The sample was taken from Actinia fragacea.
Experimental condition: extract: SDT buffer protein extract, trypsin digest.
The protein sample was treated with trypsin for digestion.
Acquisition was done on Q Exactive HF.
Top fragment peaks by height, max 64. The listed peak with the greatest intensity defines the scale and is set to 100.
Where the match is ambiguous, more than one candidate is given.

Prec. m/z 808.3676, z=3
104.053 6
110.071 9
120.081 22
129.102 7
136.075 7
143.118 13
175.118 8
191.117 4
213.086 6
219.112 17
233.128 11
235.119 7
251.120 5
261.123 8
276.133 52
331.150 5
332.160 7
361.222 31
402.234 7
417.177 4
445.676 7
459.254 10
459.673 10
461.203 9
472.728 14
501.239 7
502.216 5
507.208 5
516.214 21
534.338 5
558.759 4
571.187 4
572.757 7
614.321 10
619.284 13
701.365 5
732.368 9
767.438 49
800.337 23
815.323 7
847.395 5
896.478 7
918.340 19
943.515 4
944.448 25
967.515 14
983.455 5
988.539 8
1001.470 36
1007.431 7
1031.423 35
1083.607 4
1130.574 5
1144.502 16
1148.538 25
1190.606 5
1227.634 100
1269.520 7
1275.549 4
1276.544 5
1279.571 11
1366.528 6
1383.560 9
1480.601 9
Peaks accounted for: 104.053 immonium M, 110.071 immonium H, 120.081 immonium F, 129.102 y1-H2O, 136.075 immonium Y, 402.234 y4, 417.177 internal FGPD, 459.254 y5, 459.673 b8 2+, 472.728 y9 2+, 501.239 y10 2+, 507.208 b9-H2O 2+, 516.214 b9 2+, 571.187 b5, 572.757 b10 2+, 619.284 y6, 732.368 y7, 847.395 y8, 918.340 b8, 944.448 y9, 983.455 y10-H2O, 1001.470 y10, 1031.423 b9, 1144.502 b10, 1148.538 y11, 1275.549 b11, 1276.544 b11 iso1, 1279.571 y12
Sequence: NM(+15.99)HGDSPYLIMFGPDIC(+57.02)GPGTK
Confidence in the match: high
Lower-ranked matches: none in contention
PTMs: oxidation on M2 and carbamidomethylation on C17
Molecular formula: C105H159N27O33S3
Error: +2.2 ppm
Share of listed intensity explained: 42%
Bond coverage: 12 of 21
Observed mass: 2422.081 Da
Order taken from the database: N1-D5, S6-Y8, P19-K22